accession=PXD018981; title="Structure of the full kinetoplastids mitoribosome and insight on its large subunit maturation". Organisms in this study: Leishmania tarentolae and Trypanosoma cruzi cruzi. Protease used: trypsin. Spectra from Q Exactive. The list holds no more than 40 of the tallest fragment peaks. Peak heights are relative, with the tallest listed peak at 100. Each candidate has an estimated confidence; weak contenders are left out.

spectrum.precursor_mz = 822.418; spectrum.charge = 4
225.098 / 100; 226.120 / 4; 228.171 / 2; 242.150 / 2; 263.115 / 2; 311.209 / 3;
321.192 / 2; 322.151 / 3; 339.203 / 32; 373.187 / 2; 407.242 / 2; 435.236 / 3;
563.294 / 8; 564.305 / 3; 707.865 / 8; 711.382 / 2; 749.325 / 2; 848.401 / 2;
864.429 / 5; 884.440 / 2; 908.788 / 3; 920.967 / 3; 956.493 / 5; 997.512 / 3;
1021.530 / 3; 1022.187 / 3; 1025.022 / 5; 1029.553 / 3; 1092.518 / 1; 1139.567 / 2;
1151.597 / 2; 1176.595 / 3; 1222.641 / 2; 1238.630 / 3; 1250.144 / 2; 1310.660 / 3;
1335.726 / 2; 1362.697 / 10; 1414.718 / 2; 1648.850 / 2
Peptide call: SHPLQPQFGFVHALPTDNRDAIVQQWER
Estimated confidence: high
Elemental formula: C148H220N44O42 | Monoisotopic mass: 3285.6432 Da | Explained intensity: 87% | Protein: Uncharacterized protein (LtaPh_3662100, A0A640KXH3) | Protein positions: 233-260 | Protein's organism: Leishmania tarentolae | Measured neutral mass: 3285.643 Da
Identified fragments: 225.10 = b2, 226.12 = internal QP, 242.15 = internal LQ, 322.15 = b3, 339.20 = internal PLQ, 373.19 = internal PQF, 407.24 = a4, 435.24 = b4, 563.29 = b5, 707.87 = y11^2+, 711.38 = internal PLQPQF, 864.43 = y14^2+, 908.79 = y23^3+, 920.97 = y15^2+, 956.49 = y16^2+, 1021.53 = y26^3+, 1025.02 = y17^2+, 1029.55 = y8, 1139.57 = b10, 1176.60 = y20^2+, 1238.63 = b11, 1250.14 = y21^2+, 1362.70 = y23^2+, 1414.72 = y11